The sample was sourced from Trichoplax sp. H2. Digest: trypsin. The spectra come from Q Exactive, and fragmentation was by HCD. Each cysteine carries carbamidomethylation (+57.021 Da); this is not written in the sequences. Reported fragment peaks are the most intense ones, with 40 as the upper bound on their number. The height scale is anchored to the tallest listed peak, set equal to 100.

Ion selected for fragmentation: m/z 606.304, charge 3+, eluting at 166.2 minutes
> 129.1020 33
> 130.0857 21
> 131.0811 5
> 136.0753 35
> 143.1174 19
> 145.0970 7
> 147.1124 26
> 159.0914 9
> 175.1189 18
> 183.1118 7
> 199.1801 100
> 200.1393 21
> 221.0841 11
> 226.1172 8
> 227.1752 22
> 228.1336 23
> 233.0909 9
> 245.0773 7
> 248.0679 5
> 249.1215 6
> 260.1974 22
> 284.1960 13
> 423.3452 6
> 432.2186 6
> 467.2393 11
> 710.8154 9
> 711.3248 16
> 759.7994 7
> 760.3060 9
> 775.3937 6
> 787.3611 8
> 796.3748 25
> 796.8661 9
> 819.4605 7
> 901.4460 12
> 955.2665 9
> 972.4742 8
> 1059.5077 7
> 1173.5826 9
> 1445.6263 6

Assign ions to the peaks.
y1 +K = 147.1124, y2 +I = 260.1974, y8 = 901.4460, y9 +A = 972.4742, y10 +S = 1059.5077, y11 +N = 1173.5826, y13 2+ +SC = 710.8154, b2 +LI = 227.1752, b3 +G = 284.1960, y1-H2O = 129.1020, y1-NH3 = 130.0857, y15-NH3 2+ = 787.3611, a2 = 199.1801, SC internal = 248.0679, imm(W) = 159.0914

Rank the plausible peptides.
1. LIGLSCNSASSHSGWIK | 0.99

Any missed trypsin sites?
Count: 0.

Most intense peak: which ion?
At m/z 199.1801: a2, corresponding to the first 2 residues (LI), charge 1+, minus CO.

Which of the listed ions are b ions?
b2 and b3.